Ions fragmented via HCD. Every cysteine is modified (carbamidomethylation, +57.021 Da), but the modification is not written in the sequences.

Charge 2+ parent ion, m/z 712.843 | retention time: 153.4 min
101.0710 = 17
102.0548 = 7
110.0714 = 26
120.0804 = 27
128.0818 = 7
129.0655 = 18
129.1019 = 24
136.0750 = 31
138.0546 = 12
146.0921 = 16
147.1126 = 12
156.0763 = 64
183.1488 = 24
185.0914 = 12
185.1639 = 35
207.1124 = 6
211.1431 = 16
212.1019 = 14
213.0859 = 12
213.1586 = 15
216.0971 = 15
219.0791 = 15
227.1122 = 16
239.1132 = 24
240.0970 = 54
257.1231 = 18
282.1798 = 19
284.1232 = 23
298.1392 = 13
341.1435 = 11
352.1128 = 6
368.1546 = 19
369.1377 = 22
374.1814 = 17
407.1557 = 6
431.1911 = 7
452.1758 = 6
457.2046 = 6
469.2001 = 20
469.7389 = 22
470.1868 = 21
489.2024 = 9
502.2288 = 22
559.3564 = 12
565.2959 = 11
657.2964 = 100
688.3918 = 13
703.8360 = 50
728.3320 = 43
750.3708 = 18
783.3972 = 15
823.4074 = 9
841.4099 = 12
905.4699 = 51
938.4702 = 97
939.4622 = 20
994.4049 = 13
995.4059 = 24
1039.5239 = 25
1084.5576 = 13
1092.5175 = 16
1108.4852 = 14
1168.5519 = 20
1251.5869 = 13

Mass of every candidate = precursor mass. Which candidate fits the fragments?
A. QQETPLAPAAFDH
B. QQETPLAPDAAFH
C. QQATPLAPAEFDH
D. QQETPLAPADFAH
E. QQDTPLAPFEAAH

Answer: D
Series b and y, matched ions: 10 for A, 10 for B, 3 for C, 12 for D and 4 for E.

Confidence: very high
Fragment annotation: [(101.07, "a1"), (102.05, "immonium E"), (110.07, "immonium H"), (120.08, "immonium F"), (156.08, "y1"), (183.15, "int PL-CO"), (211.14, "int PL"), (227.11, "y2"), (239.11, "b2-H2O"), (240.10, "b2-NH3"), (257.12, "b2"), (282.18, "int PLA"), (284.12, "int PAD"), (368.15, "b3-H2O"), (369.14, "b3-NH3"), (374.18, "y3"), (431.19, "int PADF"), (469.20, "b4-H2O"), (469.74, "y9++"), (470.19, "b4-NH3"), (489.20, "y4"), (502.23, "int PADFA"), (565.30, "int PLAPAD"), (657.30, "y6"), (703.84, "p-H2O++"), (728.33, "y7"), (750.37, "b7-H2O"), (823.41, "y8-H2O"), (841.41, "y8"), (938.47, "y9"), (1039.52, "y10"), (1168.55, "y11"), (1251.59, "b12-H2O")]